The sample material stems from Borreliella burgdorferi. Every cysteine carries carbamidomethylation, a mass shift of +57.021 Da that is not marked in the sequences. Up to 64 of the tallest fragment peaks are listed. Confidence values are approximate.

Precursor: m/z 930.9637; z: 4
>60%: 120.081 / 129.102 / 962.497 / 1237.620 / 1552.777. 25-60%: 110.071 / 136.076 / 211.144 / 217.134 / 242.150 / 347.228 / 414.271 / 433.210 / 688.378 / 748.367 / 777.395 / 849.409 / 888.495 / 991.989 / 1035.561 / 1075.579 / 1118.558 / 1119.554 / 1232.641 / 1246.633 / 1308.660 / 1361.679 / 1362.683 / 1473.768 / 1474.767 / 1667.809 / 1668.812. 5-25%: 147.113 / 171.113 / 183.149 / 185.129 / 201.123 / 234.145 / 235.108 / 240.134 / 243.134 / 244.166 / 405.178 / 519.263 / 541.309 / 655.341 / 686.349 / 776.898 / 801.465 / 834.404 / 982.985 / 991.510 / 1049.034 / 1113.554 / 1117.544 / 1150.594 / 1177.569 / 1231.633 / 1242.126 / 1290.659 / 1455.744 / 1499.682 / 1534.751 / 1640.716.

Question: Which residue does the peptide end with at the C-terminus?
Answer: K (lysine).

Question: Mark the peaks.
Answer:
ion	m/z
y1 +K	147.113
y2 +S	234.145
y3 +I	347.228
y5 +GH	541.309
y6 +F	688.378
y7 +I	801.465
y8 +S	888.495
y9 +F	1035.561
y10 +D	1150.594
y11 +S	1237.620
y12 +A	1308.660
y13 +F	1455.744
y14 +P	1552.777
y14++	776.898
y15 +D	1667.809
y15++	834.404
b6	686.349
b7 +Y	849.409
b8 +L	962.497
b9 +I	1075.579
y1-H2O	129.102
y12-H2O	1290.659
internal-GI	171.113
internal-SI	201.123
internal-FS	235.108
internal-LQ	242.150
internal-DFGI	433.210
imm H	110.071
imm F	120.081
imm Y	136.076
y14++ iso1	777.395
y15 iso1	1668.812

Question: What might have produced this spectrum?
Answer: INDKNTYLILQM[+15.9949]GTDFGIDPFASDFSIFGHISK
Posterior probability: 99%